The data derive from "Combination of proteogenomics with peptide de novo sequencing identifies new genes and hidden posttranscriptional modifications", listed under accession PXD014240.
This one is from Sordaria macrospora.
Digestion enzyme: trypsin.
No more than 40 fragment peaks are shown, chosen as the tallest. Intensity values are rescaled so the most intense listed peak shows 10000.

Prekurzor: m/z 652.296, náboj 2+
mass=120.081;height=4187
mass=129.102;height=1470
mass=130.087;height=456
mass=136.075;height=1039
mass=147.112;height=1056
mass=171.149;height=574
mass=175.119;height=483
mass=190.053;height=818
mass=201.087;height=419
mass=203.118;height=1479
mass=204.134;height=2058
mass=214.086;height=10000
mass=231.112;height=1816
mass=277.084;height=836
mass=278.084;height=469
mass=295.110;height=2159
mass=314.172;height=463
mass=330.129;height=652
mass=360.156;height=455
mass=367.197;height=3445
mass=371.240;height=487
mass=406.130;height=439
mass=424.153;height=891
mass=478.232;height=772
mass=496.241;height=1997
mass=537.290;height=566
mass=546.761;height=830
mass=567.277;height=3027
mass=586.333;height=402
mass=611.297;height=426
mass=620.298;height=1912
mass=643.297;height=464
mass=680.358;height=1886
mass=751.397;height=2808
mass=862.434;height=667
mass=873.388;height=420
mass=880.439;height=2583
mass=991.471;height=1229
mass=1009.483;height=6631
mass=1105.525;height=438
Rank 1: FM(+15.99)EEALAEYGK
Posterior probability: 99%
Calculated mass: 1302.5802 Da | Species: Sordaria macrospora | Stretches of unproven order: F1-M2
Marked peaks: imm. F at 120.081; y(1)-H2O at 129.102; y(1)-NH3 at 130.087; imm. Y at 136.075; y(1) at 147.112; internal EA at 201.087; y(2) at 204.134; b(2)-CH4SO at 231.112; internal M(+15.99)E at 277.084; b(2) at 295.110; internal EAL at 314.172; internal EEA at 330.129; b(3)-CH4SO at 360.156; y(3) at 367.197; internal M(+15.99)EE at 406.130; b(3) at 424.153; y(4)-H2O at 478.232; y(4) at 496.241; y(5) at 567.277; precursor-CH4SO^2+ at 620.298; precursor-H2O^2+ at 643.297; y(6) at 680.358; y(7) at 751.397; y(8)-H2O at 862.434; y(8) at 880.439; y(9)-H2O at 991.471; y(9) at 1009.483